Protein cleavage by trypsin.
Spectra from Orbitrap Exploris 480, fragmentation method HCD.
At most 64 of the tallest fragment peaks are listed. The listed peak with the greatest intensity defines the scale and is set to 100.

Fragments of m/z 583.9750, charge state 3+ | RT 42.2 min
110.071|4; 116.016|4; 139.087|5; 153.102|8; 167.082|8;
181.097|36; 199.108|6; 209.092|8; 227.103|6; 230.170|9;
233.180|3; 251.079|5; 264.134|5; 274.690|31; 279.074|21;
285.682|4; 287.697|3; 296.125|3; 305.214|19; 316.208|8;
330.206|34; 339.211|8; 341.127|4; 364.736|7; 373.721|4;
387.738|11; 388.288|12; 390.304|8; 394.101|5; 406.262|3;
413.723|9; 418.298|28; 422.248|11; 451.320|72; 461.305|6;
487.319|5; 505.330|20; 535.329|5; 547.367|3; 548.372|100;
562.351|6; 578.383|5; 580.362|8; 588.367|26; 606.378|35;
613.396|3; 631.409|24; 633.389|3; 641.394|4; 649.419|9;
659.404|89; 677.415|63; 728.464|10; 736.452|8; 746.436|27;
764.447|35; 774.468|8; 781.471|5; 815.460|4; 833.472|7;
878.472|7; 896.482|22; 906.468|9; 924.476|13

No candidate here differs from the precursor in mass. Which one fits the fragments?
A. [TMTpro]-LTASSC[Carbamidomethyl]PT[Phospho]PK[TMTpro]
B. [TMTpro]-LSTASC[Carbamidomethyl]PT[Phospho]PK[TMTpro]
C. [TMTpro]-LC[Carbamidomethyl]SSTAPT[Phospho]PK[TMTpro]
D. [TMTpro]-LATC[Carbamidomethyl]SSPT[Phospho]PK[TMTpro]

B
Count the b and y ions that match: 8 for A, 10 for B, 6 for C and 6 for D.

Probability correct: 99%
Peak labels: 548.37 y2; 659.40 b4-H2O; 451.32 y1; 677.42 b4; 606.38 b3; 764.45 b5; 274.69 y2(2+); 418.30 b1; 746.44 b5-H2O; 588.37 b3-H2O; 631.41 y3-H3PO4; 896.48 a6; 279.07 PT[Phospho] internal; 505.33 b2; 305.21 tag ion; 924.48 b6; 728.46 y4-H3PO4; 906.47 b6-H2O; 649.42 a4; 413.72 y4(2+); 390.30 a1; 316.21 y3-H3PO4(2+); 736.45 a5; 364.74 y4-H3PO4(2+); 487.32 b2-H2O; 251.08 PT[Phospho]-CO internal; 578.38 a3